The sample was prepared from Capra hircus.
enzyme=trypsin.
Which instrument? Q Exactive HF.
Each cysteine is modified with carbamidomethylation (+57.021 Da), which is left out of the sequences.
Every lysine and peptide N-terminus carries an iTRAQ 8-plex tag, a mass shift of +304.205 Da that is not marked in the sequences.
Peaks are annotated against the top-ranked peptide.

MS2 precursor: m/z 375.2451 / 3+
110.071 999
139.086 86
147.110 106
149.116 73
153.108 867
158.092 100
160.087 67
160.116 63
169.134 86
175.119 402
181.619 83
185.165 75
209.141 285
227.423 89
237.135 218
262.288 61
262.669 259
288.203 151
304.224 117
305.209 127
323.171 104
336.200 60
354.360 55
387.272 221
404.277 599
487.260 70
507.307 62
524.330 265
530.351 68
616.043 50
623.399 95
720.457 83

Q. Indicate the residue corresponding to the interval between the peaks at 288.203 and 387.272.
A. The gap comes to 99.069. The residue that fits is valine (V), residue mass 99.068.

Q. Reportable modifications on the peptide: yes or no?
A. None.

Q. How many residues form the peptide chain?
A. The peptide has 7 residues.

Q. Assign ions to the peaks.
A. 175.119: y1 | 288.203: y2 | 387.272: y3 | 524.330: y4 | 262.669: y4++ | 623.399: y5 | 720.457: y6 | 404.277: b1 | 158.092: y1-NH3 | 507.307: y4-NH3 | 209.141: internal VH-CO | 237.135: internal VH | 110.071: imm H

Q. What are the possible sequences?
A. VPVHVIR
Reliability: 0.99
Not ruled out: -

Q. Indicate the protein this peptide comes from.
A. Polypeptide N-acetylgalactosaminyltransferase (GALNT1, A0A452F6U0), residues 176 to 182 (not unique: other genes encoding it, 1).